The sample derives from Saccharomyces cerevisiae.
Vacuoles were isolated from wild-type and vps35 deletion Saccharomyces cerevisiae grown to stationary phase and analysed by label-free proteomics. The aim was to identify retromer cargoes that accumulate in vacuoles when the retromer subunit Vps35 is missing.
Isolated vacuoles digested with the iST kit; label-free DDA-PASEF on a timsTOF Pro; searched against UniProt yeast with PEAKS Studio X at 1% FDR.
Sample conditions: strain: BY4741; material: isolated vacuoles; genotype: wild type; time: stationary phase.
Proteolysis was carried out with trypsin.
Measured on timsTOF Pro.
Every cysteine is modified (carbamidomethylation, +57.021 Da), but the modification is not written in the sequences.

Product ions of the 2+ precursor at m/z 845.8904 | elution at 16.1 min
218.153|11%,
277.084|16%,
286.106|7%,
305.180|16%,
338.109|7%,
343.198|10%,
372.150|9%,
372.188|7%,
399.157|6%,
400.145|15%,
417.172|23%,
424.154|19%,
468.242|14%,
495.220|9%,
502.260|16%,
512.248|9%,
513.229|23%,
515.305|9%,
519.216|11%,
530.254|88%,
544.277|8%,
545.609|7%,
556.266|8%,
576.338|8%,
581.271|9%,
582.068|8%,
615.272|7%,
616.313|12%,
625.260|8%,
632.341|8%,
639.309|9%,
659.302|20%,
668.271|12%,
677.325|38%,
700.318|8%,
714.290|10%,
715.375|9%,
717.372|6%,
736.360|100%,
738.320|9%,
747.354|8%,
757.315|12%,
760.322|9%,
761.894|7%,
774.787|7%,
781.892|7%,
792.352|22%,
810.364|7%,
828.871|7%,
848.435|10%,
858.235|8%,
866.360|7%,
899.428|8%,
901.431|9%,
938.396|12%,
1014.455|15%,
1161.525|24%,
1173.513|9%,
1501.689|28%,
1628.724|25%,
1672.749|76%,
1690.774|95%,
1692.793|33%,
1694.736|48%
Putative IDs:
* TSNNLFDYPNGYSAK (secure)
Elemental formula: C75H107N19O26 | Calculated mass: 1689.7635 Da | Matched intensity: 53% | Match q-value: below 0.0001 | Protein match: ER-retained PMA1-suppressing protein 1 (EPS1, P40557) | Order taken from the database: T1-N4, N10-G11, A14-K15
Interpreted peaks:
218.153: y2
286.106: b3-NH3
305.180: y3
399.157: b4-H2O
400.145: b4-NH3
417.172: b4
468.242: y4
502.260: a5
512.248: b5-H2O
513.229: b5-NH3
519.216: int. PNGYS
530.254: b5
581.271: y10^2
639.309: y6
659.302: b6-H2O
677.325: b6
736.360: y7
792.352: b7
899.428: y8
938.396: b8-NH3
1014.455: y9
1161.525: y10
1690.774: prec